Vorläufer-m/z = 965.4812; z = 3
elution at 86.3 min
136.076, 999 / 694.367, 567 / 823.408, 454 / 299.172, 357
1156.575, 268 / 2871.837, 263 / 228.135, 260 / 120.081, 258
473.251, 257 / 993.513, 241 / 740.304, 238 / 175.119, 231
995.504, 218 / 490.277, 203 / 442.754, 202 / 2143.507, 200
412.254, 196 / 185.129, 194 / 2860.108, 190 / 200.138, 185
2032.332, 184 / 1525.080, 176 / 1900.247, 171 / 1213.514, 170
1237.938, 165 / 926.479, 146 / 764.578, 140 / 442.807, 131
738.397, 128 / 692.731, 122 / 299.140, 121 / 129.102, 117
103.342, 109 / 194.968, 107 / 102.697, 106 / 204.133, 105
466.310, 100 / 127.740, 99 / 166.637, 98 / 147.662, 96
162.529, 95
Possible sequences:
1) ALNILSGQEMQNIYYYGIEGFPAFR [90%]
Elemental formula: C134H196N32O38S; Calculated monoisotopic mass: 2893.4109 Da; Error: +3.8 ppm; Share of listed intensity explained: 54%; Cleavages seen: 9 of 24; Observed mass: 2893.422 Da
Interpreted peaks:
175.119,y1 +R
490.277,y4 +PAF
694.367,y6 +GF
823.408,y7 +E
993.513,y9 +GI
1156.575,y10 +Y
185.129,b2 +AL
299.172,b3 +N
412.254,b4 +I
473.251,y4-NH3
200.138,int. LN-CO
228.135,int. LN
120.081,immonium F
136.076,immonium Y

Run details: The sample: material: cell pellet. Enzyme: trypsin. The measurements were made on Q Exactive.